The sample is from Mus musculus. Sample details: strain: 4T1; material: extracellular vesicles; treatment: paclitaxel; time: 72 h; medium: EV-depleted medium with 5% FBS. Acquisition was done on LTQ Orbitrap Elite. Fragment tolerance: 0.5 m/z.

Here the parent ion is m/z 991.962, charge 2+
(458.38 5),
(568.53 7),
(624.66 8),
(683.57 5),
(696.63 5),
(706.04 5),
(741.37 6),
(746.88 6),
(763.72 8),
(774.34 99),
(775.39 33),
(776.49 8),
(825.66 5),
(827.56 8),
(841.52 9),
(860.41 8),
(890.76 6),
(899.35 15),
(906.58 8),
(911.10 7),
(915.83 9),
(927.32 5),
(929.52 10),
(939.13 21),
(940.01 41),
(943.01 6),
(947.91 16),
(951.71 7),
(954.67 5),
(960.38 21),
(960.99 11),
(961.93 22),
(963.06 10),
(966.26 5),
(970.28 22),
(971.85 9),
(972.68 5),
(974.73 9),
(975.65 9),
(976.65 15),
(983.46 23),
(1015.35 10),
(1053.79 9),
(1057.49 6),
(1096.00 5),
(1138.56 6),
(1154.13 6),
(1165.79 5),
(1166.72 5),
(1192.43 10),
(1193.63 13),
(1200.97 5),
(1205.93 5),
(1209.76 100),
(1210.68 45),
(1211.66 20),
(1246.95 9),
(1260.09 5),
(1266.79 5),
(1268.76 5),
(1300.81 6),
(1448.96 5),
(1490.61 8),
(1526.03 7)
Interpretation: unassigned